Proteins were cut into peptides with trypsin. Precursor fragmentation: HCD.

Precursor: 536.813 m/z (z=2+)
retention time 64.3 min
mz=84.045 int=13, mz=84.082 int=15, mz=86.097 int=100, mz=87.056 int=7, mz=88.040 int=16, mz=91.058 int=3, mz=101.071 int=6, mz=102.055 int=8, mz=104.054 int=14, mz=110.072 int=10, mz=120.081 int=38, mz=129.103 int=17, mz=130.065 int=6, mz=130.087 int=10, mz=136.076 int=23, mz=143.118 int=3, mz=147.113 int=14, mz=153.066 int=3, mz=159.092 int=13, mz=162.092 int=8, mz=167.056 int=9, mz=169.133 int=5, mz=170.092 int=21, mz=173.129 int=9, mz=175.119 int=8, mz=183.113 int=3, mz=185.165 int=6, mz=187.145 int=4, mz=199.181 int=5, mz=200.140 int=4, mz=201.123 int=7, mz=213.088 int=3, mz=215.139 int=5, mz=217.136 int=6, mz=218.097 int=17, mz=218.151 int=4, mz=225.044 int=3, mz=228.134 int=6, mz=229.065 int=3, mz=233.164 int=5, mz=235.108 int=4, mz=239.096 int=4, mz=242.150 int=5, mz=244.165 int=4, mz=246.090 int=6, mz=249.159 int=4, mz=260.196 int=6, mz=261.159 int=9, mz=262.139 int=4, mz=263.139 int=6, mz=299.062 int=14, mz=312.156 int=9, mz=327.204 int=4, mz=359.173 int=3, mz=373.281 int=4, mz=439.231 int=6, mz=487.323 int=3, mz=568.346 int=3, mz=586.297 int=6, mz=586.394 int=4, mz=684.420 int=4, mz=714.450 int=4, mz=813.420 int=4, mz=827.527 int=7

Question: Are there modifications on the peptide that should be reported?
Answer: No, nothing to report.

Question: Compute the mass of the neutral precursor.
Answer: Result 1071.611 Da; calc: (m/z − 1.00728) × 2.

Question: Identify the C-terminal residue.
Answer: Lysine, symbol K.

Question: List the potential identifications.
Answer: {"NMLQVNILK": "firm, 99%"}

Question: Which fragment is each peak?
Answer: y1 = 147.113 | y2 = 260.196 | y3 = 373.281 | y4 = 487.323 | y4++ = 244.165 | y5 = 586.394 | y6 = 714.450 | y7 = 827.527 | b2 = 246.090 | b3 = 359.173 | b5 = 586.297 | b7 = 813.420 | y1-H2O = 129.103 | y1-NH3 = 130.087 | b2-NH3 = 229.065 | a1 = 87.056 | a2 = 218.097 | int VNI = 327.204 | immonium Q-NH3 = 84.045 | immonium K-NH3 = 84.082 | immonium L/I = 86.097 | immonium Q = 101.071 | immonium M = 104.054

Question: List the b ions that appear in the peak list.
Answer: b2, b3, b5 and b7.

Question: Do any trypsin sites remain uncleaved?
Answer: No site was missed.

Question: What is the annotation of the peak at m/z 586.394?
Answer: The annotation at m/z 586.394 is y5, which stands for the last 5 residues (VNILK), charge 1+.

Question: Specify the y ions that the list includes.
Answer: y1, y2, y3, y4, y5, y6 and y7.